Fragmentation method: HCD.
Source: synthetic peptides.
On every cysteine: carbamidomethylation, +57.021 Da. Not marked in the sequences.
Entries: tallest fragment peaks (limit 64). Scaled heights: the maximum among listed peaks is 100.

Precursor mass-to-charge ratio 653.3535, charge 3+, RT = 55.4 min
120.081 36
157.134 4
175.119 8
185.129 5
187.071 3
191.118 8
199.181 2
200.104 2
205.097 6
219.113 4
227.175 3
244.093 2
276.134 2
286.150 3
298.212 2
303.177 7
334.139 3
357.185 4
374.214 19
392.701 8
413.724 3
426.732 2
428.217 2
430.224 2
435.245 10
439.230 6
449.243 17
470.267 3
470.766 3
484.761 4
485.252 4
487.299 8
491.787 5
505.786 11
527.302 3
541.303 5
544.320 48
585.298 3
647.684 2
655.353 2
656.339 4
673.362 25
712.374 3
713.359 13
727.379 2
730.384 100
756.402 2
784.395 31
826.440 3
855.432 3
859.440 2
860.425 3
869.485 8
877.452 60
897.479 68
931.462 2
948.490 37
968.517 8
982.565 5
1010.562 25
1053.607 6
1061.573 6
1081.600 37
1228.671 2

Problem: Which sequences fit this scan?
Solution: GAAERVEALLAFGEGLAQR
Certainty: 0.99
Other possibilities: none

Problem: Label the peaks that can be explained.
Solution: 120.081 (immonium F), 157.134 (int(AL-CO)), 175.119 (y1+), 185.129 (int(AL)), 187.071 (int(GE)), 191.118 (int(AF-CO)), 199.181 (int(LL-CO)), 200.104 (b3+), 205.097 (int(FG)), 219.113 (int(AF)), 227.175 (int(LL)), 244.093 (int(GEG)), 276.134 (int(AFG)), 286.150 (y2-NH3+), 298.212 (int(ALL)), 303.177 (y2+), 334.139 (int(FGE)), 357.185 (b7++), 374.214 (y3+), 392.701 (b8++), 430.224 (y8-H2O++), 439.230 (y8++), 449.243 (b9++), 470.267 (y4-NH3+), 487.299 (y4+), 505.786 (b10++), 541.303 (b11++), 544.320 (y5+), 647.684 (parent-NH3+++), 655.353 (y6-H2O+), 656.339 (y6-NH3+), 673.362 (y6+), 712.374 (y7-H2O+), 713.359 (b7+), 727.379 (b15-H2O++), 730.384 (y7+), 756.402 (a8+), 784.395 (b8+), 859.440 (y8-H2O+), 860.425 (y8-NH3+), 869.485 (a9+), 877.452 (y8+), 897.479 (b9+), 931.462 (y9-NH3+), 948.490 (y9+), 982.565 (a10+), 1010.562 (b10+), 1053.607 (a11+), 1061.573 (y10+), 1081.600 (b11+), 1228.671 (b12+)